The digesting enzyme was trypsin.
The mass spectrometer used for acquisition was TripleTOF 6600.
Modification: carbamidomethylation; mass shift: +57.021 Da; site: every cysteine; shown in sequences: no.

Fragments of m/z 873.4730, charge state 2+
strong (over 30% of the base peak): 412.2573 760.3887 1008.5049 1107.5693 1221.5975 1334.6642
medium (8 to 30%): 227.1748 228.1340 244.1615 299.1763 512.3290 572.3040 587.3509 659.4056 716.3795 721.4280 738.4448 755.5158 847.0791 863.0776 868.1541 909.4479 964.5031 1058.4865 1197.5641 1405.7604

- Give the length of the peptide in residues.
  Number of residues: 15.

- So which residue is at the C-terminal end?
  Lysine, symbol K.

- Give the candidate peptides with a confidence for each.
  IINALNVYEESQKPK
Estimated confidence: 0.99

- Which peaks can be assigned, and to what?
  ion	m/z
y2	244.1615
y5	587.3509
y6	716.3795
y8	1008.5049
y9	1107.5693
y10	1221.5975
y11	1334.6642
y12	1405.7604
y13++	760.3887
b2	227.1748
b4	412.2573
b7	738.4448
b7-NH3	721.4280
int(IN)	228.1340

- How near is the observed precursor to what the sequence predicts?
  The calculated m/z equals 873.4753; accordingly, the error equals -2.6 ppm.

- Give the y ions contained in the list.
  y2, y5, y6, y8, y9, y10, y11, y12 and y13.